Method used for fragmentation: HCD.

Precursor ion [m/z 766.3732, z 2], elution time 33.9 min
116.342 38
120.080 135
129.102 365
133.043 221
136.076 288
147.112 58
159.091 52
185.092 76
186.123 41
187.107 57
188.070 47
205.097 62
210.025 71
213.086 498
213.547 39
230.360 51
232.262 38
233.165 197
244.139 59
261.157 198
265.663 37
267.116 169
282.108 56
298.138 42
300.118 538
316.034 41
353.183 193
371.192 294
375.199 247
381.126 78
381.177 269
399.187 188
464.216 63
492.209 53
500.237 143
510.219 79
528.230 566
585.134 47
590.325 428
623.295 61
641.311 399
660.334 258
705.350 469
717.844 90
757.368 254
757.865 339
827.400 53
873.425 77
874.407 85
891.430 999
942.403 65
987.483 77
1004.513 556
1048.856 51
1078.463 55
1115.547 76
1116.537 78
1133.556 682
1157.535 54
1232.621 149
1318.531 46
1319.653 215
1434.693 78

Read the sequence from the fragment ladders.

A neutral mass of 1530.732 Da follows from the precursor at m/z 766.3732 with charge 2+.

y ladder as read from the C-terminus, with water plus a proton (19.018) as the base:
y1 147.112: +128.094 = K
y2 261.157: +114.045 = N
y3 375.199: +114.042 = N
y5 590.325: +215.126 = a gap, perhaps K + S
y6 705.350: +115.025 = D
y7 891.430: +186.080 = W
y8 1004.513: +113.083 = L/I
y9 1133.556: +129.043 = E
y10 1232.621: +99.065 = V
y11 1319.653: +87.032 = S
y12 1434.693: +115.040 = D
Taking the last y ion from MH+ leaves 97.05 = P

Starting from a proton (1.007), the b series reads from the N-terminus:
b2 213.086: +212.079 = a gap, perhaps D + P
b3 300.118: +87.032 = S
b4 399.187: +99.069 = V
b5 528.230: +129.043 = E
b6 641.311: +113.081 = L/I
b7 827.400: +186.089 = W
b? 1157.535: +330.135 = a stretch that the mass alone does not identify
MH+ less water exceeds the last b ion by 356.19, corresponding to a stretch that the mass alone does not identify

Reading, N- to C-terminus: PDSVELWD[gap 215.126]NNK (unresolved stretches are given as masses). L stands for leucine or isoleucine, which have the same mass.

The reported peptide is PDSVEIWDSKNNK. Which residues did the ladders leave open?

215.126 = SK (calculated 215.127)
The peptide's calculated mass is 1530.731 Da.

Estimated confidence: 99%
Fragment annotation: {"y1 +K": 147.112, "y2 +N": 261.157, "y3 +N": 375.199, "y5 +SK": 590.325, "y6 +D": 705.350, "y6²⁺": 353.183, "y7 +W": 891.430, "y8 +I": 1004.513, "y9 +E": 1133.556, "y10 +V": 1232.621, "y11 +S": 1319.653, "y11²⁺": 660.334, "y12 +D": 1434.693, "y12²⁺": 717.844, "b2 +PD": 213.086, "b3 +S": 300.118, "b4 +V": 399.187, "b5 +E": 528.230, "b6 +I": 641.311, "b7 +W": 827.400, "b10 +DSK": 1157.535, "y1-H2O": 129.102, "y7-H2O": 873.425, "y7-NH3": 874.407, "y8-NH3": 987.483, "y9-H2O": 1115.547, "y9-NH3": 1116.537, "b3-H2O": 282.108, "b4-H2O": 381.177, "b5-H2O": 510.219, "b6-H2O": 623.295, "a2": 185.092, "a4": 371.192, "a5": 500.237, "p-H2O²⁺": 757.368, "p-NH3²⁺": 757.865, "SV internal": 187.107, "imm W": 159.091}